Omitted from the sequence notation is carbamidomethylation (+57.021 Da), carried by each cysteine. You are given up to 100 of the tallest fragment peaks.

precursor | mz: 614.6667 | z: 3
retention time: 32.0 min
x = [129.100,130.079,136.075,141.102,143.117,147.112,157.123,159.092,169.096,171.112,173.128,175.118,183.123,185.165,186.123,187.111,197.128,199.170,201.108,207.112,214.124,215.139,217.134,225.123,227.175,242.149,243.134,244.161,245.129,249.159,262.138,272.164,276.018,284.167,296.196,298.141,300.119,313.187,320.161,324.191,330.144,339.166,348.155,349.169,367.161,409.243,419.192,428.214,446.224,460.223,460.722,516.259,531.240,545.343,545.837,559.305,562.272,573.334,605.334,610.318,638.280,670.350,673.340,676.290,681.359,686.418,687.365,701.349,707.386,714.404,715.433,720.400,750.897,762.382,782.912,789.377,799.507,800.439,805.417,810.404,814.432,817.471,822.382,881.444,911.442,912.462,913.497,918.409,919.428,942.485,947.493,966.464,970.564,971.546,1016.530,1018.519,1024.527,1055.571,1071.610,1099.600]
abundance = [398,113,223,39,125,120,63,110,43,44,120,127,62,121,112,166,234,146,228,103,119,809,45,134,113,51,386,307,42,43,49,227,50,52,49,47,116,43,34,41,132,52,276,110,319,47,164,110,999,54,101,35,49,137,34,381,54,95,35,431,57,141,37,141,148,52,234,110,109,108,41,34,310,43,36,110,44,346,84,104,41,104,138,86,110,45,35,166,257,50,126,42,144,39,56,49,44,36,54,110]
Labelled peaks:
mz,ion
147.11,y1
262.14,y2
349.17,y3
446.22,y4
559.31,y5
687.37,y6
800.44,y7
970.56,y9
1099.60,y10
707.39,y13++
750.90,y14++
243.13,b2
428.21,y4-H2O
670.35,y6-NH3
605.33,y11-H2O++
225.12,b2-H2O
324.19,b3-H2O
911.44,b9-H2O
1024.53,b10-H2O
215.14,a2
300.12,internal PSD
Matches:
1) ELVSGEKEGLLQLPSDK, secure, 99%
PTMs: none
Calculated mass: 1840.9782 Da
Precursor mass error: +0.0 ppm
Intensity explained: 37%
Order not shown by the fragments: E1-L2, G5-K7, G9-L10

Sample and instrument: Sampled organism(s): Musa AAB Group. The sample: material: fruit pulp; extract: phenol extraction, ammonium acetate precipitation, tryptic digest. Protease used: trypsin. Note that the instrument was Q Exactive.